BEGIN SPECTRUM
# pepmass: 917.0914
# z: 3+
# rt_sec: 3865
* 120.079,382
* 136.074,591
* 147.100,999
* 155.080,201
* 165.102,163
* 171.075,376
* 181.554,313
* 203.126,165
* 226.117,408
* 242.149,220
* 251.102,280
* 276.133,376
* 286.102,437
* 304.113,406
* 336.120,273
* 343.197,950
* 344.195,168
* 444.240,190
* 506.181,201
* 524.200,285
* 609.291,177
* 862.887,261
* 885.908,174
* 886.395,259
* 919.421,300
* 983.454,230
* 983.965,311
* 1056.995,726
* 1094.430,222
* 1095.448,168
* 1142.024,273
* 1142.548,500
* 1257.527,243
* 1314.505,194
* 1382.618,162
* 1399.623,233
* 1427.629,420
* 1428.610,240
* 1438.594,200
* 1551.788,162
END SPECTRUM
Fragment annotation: 343.197 y4+, 444.240 y5+ +T, 862.887 y15++, 919.421 y16++ +I, 983.454 y17++ +Q, 1056.995 y18++ +F, 1142.024 y20++ +GI, 304.113 b3+ +STD, 524.200 b5+ +YG, 171.075 b2-H2O+, 286.102 b3-H2O+, 506.181 b5-H2O+, 155.080 PG internal, 226.117 PGA internal, 242.149 QI internal, 276.133 FQ internal, 336.120 DYG internal, 120.079 immonium F, 136.074 immonium Y
Best candidate: STDYGIFQINSRYWC(cam)NDGKTPGAV - 0.90
Modified residues: carbamidomethylation on C15; Precursor mass error: -2.9 ppm; Explained intensity: 55%; Bond coverage: 9 of 23; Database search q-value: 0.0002; Source protein: Lysozyme C (LYZ, P61626); Species: Homo sapiens; Neutral mass: 2748.252 Da

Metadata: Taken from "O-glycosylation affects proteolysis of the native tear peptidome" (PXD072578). Origin (species): Homo sapiens. Endogenous (native) tear fluid peptides were profiled to characterise circulating O-glycopeptides and how O-glycan proximity affects proteolytic cleavage. Tear fluid from two individual donors and one pooled sample was analysed label-free without enzymatic digestion. Sample details: material: tear fluid; extract: endogenous peptides (10 kDa filtrate). No protease was used to prepare these peptides. Peptides were fragmented with HCD and the spectra were recorded on Orbitrap Eclipse.